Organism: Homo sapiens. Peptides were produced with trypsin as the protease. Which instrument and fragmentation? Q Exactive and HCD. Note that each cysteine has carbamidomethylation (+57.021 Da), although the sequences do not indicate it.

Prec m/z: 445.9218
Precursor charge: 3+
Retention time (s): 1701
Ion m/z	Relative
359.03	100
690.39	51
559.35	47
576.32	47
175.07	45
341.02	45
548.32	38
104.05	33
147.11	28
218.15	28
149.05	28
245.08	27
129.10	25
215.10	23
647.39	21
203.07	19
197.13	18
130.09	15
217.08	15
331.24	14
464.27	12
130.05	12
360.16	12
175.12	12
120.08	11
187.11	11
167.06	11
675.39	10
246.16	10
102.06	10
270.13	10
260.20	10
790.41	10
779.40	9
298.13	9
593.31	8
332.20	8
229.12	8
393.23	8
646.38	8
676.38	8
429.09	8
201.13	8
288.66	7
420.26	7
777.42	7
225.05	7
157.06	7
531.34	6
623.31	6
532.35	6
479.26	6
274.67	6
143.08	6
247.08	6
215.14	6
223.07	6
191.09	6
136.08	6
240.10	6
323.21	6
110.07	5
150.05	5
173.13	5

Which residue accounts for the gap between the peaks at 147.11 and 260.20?
Gap: 113.09 | Match: leucine or isoleucine (L/I) | Residue mass: 113.08

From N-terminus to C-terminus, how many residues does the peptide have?
Its length is 12 residues.

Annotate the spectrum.
y1 = 147.11; y2 = 260.20; y3 = 331.24; y6 = 690.39; b3 = 323.21; y1-H2O = 129.10; y1-NH3 = 130.09; imm(E) = 102.06; imm(M) = 104.05

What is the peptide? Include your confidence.
KPPPPELDMAIK 99%

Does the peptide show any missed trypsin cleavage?
There are none.

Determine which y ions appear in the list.
y1, y2, y3 and y6.

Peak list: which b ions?
b3.

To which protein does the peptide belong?
UPF0690 protein C1orf52 (C1orf52, Q8N6N3), residues 116 to 127.